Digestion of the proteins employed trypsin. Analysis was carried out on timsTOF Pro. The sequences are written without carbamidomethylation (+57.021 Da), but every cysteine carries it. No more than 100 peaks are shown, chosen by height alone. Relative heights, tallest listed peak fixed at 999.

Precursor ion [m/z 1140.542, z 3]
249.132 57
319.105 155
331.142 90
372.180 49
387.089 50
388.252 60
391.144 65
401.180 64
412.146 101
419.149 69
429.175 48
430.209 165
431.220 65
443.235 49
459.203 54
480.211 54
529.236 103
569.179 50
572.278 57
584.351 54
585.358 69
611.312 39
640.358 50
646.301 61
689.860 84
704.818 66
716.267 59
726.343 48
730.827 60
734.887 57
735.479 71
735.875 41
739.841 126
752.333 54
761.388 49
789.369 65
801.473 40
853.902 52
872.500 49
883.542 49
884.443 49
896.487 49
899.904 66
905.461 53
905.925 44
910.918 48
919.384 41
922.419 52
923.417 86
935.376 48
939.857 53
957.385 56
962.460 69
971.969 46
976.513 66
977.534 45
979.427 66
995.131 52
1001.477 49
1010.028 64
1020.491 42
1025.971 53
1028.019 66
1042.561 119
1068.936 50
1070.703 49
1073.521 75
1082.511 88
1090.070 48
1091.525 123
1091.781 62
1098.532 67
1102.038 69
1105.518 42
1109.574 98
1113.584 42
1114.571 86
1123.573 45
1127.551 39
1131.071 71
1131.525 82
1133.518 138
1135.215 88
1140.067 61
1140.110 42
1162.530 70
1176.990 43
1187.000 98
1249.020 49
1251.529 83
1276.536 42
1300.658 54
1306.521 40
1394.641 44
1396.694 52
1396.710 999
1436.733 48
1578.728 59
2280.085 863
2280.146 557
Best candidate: CGLVPVM(+15.99)VEQYDAVQCSAPGEASSYFAVAVAK - weak
Precursor neutral mass: 3418.604 Da
Annotated peaks:
m/z 331.142: b3
m/z 388.252: y4
m/z 430.209: b4
m/z 689.860: y14-18^2+
m/z 962.460: y19-18^2+
m/z 1001.477: b9
m/z 1042.561: y10
m/z 1113.584: y11
m/z 1396.710: y14